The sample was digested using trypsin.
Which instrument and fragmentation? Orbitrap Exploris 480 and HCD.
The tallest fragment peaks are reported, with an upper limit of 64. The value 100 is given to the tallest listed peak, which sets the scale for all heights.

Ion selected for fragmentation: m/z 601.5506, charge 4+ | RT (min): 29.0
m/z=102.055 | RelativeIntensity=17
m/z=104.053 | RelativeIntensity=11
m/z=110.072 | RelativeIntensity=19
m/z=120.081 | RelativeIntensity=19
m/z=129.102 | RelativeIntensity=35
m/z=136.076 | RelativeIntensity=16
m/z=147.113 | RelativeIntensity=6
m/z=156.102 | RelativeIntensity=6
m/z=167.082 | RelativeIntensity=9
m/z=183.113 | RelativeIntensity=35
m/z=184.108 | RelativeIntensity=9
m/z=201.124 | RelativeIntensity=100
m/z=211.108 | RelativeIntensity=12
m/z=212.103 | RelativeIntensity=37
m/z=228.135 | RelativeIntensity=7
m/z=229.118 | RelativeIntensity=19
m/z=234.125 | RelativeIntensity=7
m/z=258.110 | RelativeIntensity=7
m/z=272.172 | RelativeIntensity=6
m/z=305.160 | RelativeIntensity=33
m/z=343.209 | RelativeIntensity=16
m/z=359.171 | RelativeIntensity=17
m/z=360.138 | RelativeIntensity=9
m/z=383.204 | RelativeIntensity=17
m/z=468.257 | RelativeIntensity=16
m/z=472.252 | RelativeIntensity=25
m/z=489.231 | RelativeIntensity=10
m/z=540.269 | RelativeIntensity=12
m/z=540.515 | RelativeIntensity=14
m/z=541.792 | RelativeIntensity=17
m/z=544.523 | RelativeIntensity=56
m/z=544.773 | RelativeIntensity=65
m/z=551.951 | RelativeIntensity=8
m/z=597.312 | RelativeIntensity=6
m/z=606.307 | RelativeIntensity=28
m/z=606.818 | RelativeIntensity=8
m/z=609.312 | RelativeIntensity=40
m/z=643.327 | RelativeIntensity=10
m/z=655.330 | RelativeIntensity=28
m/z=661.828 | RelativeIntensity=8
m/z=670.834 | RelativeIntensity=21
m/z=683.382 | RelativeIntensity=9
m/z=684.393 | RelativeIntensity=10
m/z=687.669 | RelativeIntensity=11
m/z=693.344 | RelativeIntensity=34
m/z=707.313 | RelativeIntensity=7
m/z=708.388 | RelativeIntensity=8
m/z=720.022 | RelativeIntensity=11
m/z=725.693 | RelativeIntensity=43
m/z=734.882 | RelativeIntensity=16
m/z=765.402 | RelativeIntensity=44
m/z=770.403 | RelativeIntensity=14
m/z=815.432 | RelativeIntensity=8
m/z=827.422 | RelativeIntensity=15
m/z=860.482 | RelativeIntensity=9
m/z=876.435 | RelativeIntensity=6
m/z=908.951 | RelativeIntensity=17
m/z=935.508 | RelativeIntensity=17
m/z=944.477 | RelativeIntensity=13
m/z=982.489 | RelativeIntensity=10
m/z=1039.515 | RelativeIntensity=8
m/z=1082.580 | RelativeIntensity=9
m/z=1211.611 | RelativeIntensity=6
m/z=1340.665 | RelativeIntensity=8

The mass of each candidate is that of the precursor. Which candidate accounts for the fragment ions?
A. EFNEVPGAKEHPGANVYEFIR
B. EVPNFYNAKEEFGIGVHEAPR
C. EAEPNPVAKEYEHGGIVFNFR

Final answer: B, EVPNFYNAKEEFGIGVHEAPR.

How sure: near certain, 99%
Assigned peaks: a2 201.124, y19++++ isotope 544.773, y19++++ 544.523, y7 765.402, y19+++ 725.693, y5 609.312, int. PN 212.103, y18+++ 693.344, y5++ 305.160, y17+++ 655.330, y4 472.252, y12++ 670.834, imm H 110.072, imm F 120.081, b2 229.118, y16++ 908.951, y7++ 383.204, y10++ 541.792, y9 935.508, a1 102.055, int. PNF 359.171, imm Y 136.076, y13++ 734.882, y3 343.209, y9++ 468.257, y15++ 827.422, y14++ 770.403, b2-H2O 211.108, b18+++ 687.669, y17++ 982.489, y8-H2O 860.482, y10 1082.580, int. PN-CO 184.108, y12 1340.665, y18++ 1039.515, y15+++ 551.951, y12-H2O++ 661.828, int. GIG 228.135, int. PNFYNA 707.313, y11 1211.611, y11-H2O++ 597.312, y2 272.172